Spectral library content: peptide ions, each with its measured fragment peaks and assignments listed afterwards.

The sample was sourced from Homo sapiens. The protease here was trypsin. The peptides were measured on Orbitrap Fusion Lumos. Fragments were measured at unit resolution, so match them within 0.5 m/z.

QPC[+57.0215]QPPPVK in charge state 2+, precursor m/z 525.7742
- (208.15,80) [b2-H2O]
- (209.08,99) [b2-NH3]
- (246.10,34) [y2]
- (271.03,25)
- (272.08,49)
- (283.96,25)
- (289.07,141)
- (294.89,42)
- (297.09,218)
- (302.90,26)
- (306.11,32)
- (312.11,36)
- (323.08,28)
- (343.21,179) [y3]
- (345.75,106)
- (349.88,28)
- (369.15,300) [b3-NH3]
- (378.97,25)
- (386.13,172) [b3]
- (387.19,45) [b3 M+1]
- (388.21,34)
- (391.12,72)
- (394.19,34)
- (395.84,53)
- (403.98,32)
- (404.73,73)
- (406.11,59)
- (409.25,64)
- (413.20,28)
- (421.20,25)
- (422.08,38)
- (425.86,25)
- (428.68,31)
- (440.31,349) [y4]
- (454.86,33)
- (461.91,58)
- (463.01,30)
- (469.03,45)
- (471.68,33)
- (483.16,26)
- (492.34,41)
- (496.21,194) [b4-H2O]
- (497.18,91)
- (507.99,41)
- (516.71,999) [p-H2O²⁺]
- (517.39,80)
- (518.23,49)
- (519.51,55)
- (537.34,939) [y5]
- (538.40,52) [y5 M+1]
- (594.02,36)
- (615.97,29)
- (647.16,46)
- (648.20,78)
- (665.39,40) [y6]
- (674.14,30)
- (690.22,33) [b6-H2O]
- (699.33,28)
- (791.27,26)
- (809.21,45)
- (825.45,105) [y7]
- (858.32,83)
- (886.41,176) [b8-H2O]
- (922.50,29) [y8]
Est. probability: 99%